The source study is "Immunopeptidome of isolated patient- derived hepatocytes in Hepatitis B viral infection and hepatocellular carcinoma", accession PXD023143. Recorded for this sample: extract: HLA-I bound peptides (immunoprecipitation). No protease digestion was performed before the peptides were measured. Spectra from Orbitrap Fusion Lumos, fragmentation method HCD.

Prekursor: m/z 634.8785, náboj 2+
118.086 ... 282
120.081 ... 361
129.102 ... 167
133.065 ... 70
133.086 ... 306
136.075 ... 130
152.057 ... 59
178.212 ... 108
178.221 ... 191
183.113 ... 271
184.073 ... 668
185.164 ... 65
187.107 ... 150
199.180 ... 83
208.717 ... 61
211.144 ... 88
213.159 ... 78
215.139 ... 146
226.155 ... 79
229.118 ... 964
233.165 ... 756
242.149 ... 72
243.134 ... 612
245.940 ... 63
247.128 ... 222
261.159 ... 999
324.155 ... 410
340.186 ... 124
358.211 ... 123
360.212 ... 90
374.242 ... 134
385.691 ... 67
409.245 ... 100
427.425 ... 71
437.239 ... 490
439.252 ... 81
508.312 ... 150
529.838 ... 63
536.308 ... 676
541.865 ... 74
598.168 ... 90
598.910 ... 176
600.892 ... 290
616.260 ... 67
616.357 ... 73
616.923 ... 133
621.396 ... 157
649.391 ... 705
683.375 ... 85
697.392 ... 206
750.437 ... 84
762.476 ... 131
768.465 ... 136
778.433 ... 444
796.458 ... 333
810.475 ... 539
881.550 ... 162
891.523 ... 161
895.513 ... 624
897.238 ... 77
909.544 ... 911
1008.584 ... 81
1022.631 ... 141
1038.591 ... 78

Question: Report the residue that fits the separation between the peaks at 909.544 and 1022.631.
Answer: Peak-to-peak difference 113.087; matches leucine or isoleucine (L/I), residue mass 113.084.

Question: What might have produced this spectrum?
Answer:
1) FLLPPELVLEV: 0.99

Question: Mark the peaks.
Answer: b(2) (261.159), y(2)-H2O (229.118), b(8) (909.544), a(2) (233.165), int(PPELVL) (649.391), int(PPELV) (536.308), y(8) (895.513), int(EL) (243.134), b(7) (810.475), int(LPPE) (437.239), int(PPE) (324.155), F immonium (120.081), y(1) (118.086), y(2) (247.128), b(6) (697.392), a(8) (881.550), int(EL-CO) (215.139), b(9) (1022.631), b(3) (374.242), int(PEL) (340.186), y(3) (360.212), int(LP) (211.144), int(PELV) (439.252), int(LV) (213.159), int(LV-CO) (185.164)

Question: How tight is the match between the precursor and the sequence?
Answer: Taking 634.8787 as the calculated m/z, the error equals -0.3 ppm.